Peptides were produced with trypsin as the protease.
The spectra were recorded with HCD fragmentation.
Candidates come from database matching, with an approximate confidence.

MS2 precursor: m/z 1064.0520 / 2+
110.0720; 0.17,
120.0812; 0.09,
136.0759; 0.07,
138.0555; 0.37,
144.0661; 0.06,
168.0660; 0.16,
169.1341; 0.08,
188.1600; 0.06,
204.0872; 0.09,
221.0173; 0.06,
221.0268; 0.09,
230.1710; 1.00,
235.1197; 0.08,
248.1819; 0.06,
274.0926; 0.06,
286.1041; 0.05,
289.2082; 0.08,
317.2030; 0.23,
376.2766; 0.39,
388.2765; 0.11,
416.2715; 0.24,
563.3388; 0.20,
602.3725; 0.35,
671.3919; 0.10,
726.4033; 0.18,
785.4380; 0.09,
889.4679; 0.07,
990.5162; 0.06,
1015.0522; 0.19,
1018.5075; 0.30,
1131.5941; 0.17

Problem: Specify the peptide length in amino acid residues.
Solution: Peptide length = 13 residues.

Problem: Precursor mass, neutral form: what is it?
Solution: 2126.089 Da, found by subtracting 1.00728 from the m/z and multiplying the difference by 2.

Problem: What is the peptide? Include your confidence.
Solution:
  (+229.16)-SVFYYEILNS(+79.97)PEK(+229.16), probability 99%

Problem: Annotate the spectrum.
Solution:
intact tag	230.17
y1	376.28
y3	602.37
b6	1018.51
b2	416.27
b1	317.20
b3	563.34
precursor-98^2+	1015.05
b4	726.40
b7	1131.59
a2	388.28
y4-98	671.39
y5-98	785.44
imm. F	120.08
a1	289.21
imm. Y	136.08
b5	889.47
a6	990.52

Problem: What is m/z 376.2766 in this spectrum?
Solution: m/z: 376.2766 | Ion: y1 | Description: the last residue (K), charge 1+

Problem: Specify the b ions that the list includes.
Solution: b1, b2, b3, b4, b5, b6 and b7.

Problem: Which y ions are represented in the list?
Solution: y1 and y3.

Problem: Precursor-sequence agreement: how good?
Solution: Calculation gives m/z 1064.0444, hence an error of +7.1 ppm.